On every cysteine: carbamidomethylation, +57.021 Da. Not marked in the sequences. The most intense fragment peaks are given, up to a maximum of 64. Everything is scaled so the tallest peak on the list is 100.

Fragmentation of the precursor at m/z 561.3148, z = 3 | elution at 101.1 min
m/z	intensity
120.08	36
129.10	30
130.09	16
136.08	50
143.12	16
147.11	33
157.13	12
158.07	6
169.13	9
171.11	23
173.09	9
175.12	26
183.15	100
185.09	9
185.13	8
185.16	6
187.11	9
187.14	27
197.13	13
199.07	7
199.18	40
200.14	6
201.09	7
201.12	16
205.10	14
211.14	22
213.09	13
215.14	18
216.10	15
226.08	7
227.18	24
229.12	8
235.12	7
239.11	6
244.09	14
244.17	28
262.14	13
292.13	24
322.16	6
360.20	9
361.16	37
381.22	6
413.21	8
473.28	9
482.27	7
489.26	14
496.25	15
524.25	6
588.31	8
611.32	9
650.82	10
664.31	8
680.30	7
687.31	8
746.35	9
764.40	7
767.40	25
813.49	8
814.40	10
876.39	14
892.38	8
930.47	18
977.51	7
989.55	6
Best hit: ILLANNLYGVETHPK
ID confidence: 99%
Not ruled out: none in contention
PTMs: none
Precursor error: +1.6 ppm
Share of listed intensity explained: 29%
Species: Caenorhabditis elegans
Observed mass: 1680.923 Da
Residues the ladder does not order: L3-L7, G9-V10
Fragment ions:
ion	m/z
y1-H2O	129.10
y1-NH3	130.09
immonium Y	136.08
y1	147.11
a2	199.18
b2	227.18
y2	244.17
y3	381.22
internal LANN	413.21
y4	482.27
y5	611.32
y7	767.40
y8	930.47

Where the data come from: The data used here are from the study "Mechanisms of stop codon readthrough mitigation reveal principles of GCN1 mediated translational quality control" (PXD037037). The study covers Caenorhabditis elegans and Homo sapiens. Proteins were cut into peptides with trypsin. The mass spectrometer used was Q Exactive HF, with HCD as the fragmentation method.